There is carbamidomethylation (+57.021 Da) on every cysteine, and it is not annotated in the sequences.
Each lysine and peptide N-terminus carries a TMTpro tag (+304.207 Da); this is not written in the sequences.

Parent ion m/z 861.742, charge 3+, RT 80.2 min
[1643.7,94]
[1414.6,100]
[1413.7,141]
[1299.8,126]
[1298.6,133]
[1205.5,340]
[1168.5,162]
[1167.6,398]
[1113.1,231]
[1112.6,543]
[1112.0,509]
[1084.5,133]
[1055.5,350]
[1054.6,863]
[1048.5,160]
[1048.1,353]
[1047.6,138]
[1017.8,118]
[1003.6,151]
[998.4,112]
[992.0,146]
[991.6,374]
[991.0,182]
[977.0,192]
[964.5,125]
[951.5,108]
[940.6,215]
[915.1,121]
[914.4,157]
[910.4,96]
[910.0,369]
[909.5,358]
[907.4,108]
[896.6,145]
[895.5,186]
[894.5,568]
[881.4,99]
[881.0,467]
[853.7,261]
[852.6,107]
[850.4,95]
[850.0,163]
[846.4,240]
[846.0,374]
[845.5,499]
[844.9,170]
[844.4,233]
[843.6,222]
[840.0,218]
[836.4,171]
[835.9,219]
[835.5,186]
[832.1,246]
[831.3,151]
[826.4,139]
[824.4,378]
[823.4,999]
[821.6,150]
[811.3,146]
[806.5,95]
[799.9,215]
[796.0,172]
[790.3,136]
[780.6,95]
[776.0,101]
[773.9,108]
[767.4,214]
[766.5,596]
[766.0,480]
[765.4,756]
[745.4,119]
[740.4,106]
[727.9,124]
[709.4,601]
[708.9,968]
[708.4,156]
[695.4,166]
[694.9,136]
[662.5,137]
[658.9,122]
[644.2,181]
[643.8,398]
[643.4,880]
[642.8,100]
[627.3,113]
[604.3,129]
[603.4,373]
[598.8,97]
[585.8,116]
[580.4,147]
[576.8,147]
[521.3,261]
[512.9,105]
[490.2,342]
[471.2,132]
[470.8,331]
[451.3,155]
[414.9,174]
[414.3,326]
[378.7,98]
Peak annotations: y4+ = 490.2, y5+ +L = 603.4, y7+ +GY = 823.4, y8+ +A = 894.5, y9+ +C = 1054.6, y10+ +L = 1167.6, y11+ +M = 1298.6, y12+ +D = 1413.7, y14+ +TE = 1643.7, y16++ +AI = 914.4, b4+ = 627.3, b6++ +EA = 414.3, b7+ +I = 940.6, b7++ = 470.8, b9++ +TE = 585.8, b10++ +D = 643.4, b11++ +M = 708.9, b12++ +L = 765.4, b13++ +C = 845.5, b14++ +A = 881.0, b15++ +G = 909.5, b16++ +Y = 991.0, b20++ = 1205.5, b17++ or y18++ = 1047.6, y5+ iso1 = 604.3, y7+ iso1 = 824.4, y8+ iso1 = 895.5, y9+ iso1 = 1055.5, y10+ iso1 = 1168.5, y11+ iso1 = 1299.8, y12+ iso1 = 1414.6
Call: GAGHEAITEDMLCAGYLEGER
Certainty: very strong
Calculated mass: 2582.2066 Da
Cleavages seen: 14 of 20
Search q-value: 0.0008
Observed mass: 2582.204 Da
Stretches of unproven order: G1-H4, T8-E9, E18-E20

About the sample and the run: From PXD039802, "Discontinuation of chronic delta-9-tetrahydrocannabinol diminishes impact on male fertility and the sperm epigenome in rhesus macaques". The sample was obtained from Macaca mulatta. Recorded for this sample: run type: fraction series; material: seminal fluid; mixed conditions: pre-THC, moderate THC, heavy THC and post-discontinuation samples plus pooled reference. Digestion: trypsin. Recorded on Orbitrap Fusion. MS2 resolution: low (0.5 m/z tolerance).